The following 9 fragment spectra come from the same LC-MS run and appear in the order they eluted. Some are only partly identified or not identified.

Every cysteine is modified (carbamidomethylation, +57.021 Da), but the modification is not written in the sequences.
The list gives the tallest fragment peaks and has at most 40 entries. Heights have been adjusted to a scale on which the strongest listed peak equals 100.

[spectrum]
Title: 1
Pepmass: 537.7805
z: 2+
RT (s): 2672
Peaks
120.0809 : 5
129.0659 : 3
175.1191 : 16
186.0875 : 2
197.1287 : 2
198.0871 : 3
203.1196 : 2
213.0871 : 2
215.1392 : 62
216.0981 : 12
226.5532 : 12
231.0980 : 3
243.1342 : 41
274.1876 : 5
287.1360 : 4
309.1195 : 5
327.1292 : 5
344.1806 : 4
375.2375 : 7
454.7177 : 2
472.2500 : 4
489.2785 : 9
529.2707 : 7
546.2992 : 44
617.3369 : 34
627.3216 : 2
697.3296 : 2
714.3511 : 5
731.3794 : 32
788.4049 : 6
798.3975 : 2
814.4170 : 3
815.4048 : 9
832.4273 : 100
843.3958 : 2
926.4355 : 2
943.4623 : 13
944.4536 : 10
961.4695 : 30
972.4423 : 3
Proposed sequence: IETNAGNTVR
How sure: 0.99
Intensity explained: 86% | Cleavage: one end was not made by the enzyme
Identified fragments: 175.1191 (y1); 274.1876 (y2); 375.2375 (y3); 489.2785 (y4); 546.2992 (y5); 617.3369 (y6); 731.3794 (y7); 832.4273 (y8); 961.4695 (y9); 243.1342 (b2); 344.1806 (b3); 472.2500 (y4-NH3); 714.3511 (y7-NH3); 814.4170 (y8-H2O); 815.4048 (y8-NH3); 943.4623 (y9-H2O); 215.1392 (a2); 129.0659 (internal AG); 186.0875 (internal NA); 198.0871 (internal TN-H2O); 213.0871 (internal ET-H2O); 216.0981 (internal TN); 231.0980 (internal ET); 287.1360 (internal TNA)

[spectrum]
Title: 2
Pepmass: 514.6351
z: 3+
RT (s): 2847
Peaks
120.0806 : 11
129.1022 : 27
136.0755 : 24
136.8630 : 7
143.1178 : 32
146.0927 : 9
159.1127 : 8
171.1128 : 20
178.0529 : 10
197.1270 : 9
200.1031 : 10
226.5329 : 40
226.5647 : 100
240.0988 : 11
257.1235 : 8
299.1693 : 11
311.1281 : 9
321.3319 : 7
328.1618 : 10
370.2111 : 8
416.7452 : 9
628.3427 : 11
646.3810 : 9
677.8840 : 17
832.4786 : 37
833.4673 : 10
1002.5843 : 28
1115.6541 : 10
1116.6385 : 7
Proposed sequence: VAQQIGISVEELKK
How sure: 0.90
Intensity explained: 43% | Cleavage: one end was not made by the enzyme
Identified fragments: 646.3810 (y5); 832.4786 (y7); 416.7452 (y7 2+); 1002.5843 (y9); 1115.6541 (y10); 171.1128 (b2); 299.1693 (b3); 129.1022 (y1-H2O); 677.8840 (y12-NH3 2+); 143.1178 (a2); 328.1618 (internal AQQ); 370.2111 (internal QQI)

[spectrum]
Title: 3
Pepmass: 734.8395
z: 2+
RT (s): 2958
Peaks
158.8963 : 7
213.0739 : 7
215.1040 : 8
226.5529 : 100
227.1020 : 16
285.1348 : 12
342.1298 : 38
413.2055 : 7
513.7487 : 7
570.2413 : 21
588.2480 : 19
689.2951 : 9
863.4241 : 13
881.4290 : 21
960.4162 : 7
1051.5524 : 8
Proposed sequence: FHNGNPLTPEDVE
How sure: 0.90
Intensity explained: 44% | Cleavage: one end was not made by the enzyme
Identified fragments: 588.2480 (y5); 689.2951 (y6); 285.1348 (b2); 570.2413 (b5); 881.4290 (b8); 863.4241 (b8-H2O); 342.1298 (internal PED)

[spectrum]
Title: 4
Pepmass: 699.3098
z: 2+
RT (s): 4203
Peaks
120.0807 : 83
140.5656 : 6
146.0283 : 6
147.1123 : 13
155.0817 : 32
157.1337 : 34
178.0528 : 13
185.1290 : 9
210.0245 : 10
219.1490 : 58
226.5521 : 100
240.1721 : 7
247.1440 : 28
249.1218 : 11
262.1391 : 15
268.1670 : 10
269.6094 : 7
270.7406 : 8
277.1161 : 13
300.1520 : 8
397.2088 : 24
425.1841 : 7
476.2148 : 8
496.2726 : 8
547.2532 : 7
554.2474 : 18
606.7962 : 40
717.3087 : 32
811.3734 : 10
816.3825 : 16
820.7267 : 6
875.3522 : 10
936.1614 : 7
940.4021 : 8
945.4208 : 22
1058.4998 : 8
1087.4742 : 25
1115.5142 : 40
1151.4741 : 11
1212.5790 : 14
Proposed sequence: FVFETYADM(+15.99)MK
How sure: 0.20
Next best: FVFETYADMM(+15.99)K [0.20]
The doubt is over which residue is modified.
Identified fragments for the leading candidate: 147.1123 (y1); 425.1841 (y3); 875.3522 (y7); 1151.4741 (y9); 247.1440 (b2); 476.2148 (y4-CH4SO); 547.2532 (y5-CH4SO); 940.4021 (y8-CH4SO); 1087.4742 (y9-CH4SO); 219.1490 (a2); 120.0807 (immonium F)

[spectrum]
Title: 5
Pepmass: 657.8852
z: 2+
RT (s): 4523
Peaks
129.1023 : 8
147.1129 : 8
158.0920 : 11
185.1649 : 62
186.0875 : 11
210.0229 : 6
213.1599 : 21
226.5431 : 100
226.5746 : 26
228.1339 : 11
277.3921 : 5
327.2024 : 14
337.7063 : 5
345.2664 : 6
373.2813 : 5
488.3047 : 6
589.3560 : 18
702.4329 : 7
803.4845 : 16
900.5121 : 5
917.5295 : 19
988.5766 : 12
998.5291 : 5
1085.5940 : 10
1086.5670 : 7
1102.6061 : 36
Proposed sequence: VLNANTLTDIIK
How sure: 0.99
Intensity explained: 64% | Cleavage: one end was not made by the enzyme
Identified fragments: 147.1129 (y1); 373.2813 (y3); 488.3047 (y4); 589.3560 (y5); 702.4329 (y6); 803.4845 (y7); 917.5295 (y8); 988.5766 (y9); 1102.6061 (y10); 213.1599 (b2); 327.2024 (b3); 129.1023 (y1-H2O); 900.5121 (y8-NH3); 1085.5940 (y10-NH3); 185.1649 (a2); 158.0920 (internal NA-CO); 186.0875 (internal NA); 228.1339 (internal LN)

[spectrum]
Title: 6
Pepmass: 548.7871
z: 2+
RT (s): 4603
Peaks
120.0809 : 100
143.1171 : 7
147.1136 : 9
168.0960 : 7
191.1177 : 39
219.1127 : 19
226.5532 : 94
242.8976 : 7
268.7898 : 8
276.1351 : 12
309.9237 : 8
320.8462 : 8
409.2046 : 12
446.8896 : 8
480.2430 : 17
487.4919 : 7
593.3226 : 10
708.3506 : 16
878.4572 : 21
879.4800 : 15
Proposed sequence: FAGIDIAFDK
How sure: 0.99
Intensity explained: 60% | Cleavage: one end was not made by the enzyme
Identified fragments: 147.1136 (y1); 409.2046 (y3); 480.2430 (y4); 593.3226 (y5); 708.3506 (y6); 878.4572 (y8); 219.1127 (b2); 276.1351 (b3); 191.1177 (a2); 120.0809 (immonium F)

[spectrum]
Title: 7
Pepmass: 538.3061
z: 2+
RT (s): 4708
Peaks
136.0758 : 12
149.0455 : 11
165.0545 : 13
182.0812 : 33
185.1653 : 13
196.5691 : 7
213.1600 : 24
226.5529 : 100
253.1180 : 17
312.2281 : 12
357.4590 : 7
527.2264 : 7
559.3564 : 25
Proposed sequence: VIVVTDPVAY
How sure: 0.85
Intensity explained: 40% | Cleavage: one end was not made by the enzyme
Identified fragments: 182.0812 (y1); 253.1180 (y2); 213.1600 (b2); 312.2281 (b3); 185.1653 (a2); 136.0758 (immonium Y)

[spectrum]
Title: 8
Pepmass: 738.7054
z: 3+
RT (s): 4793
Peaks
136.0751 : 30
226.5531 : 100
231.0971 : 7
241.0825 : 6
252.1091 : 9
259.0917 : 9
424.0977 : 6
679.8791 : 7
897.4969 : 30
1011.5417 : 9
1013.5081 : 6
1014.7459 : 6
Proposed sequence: EEYSYLAPLHNPPNIMGIR
How sure: 0.60
Identified fragments: 897.4969 (y8); 1011.5417 (y9); 679.8791 (y12 2+); 259.0917 (b2); 241.0825 (b2-H2O); 231.0971 (a2); 252.1091 (internal HN); 136.0751 (immonium Y)

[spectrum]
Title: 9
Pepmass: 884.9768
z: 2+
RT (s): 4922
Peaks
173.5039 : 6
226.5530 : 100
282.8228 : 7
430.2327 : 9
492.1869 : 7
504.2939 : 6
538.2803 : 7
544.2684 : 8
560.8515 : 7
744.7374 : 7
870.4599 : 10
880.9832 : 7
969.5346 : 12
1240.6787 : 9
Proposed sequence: GTGALETAVVNLVNPGEK
How sure: 0.90
Intensity explained: 19% | Cleavage: one end was not made by the enzyme
Identified fragments: 544.2684 (y5); 870.4599 (y8); 969.5346 (y9); 1240.6787 (y12)

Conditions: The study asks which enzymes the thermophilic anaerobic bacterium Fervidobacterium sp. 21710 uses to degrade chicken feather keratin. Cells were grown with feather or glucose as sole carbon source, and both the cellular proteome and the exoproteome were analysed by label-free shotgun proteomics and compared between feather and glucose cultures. Recorded for this sample: organism: Fervidobacterium sp; strain: DSM 21710; genome: CP126500. Digestion was done with trypsin. Spectrometer: Orbitrap Exploris 480.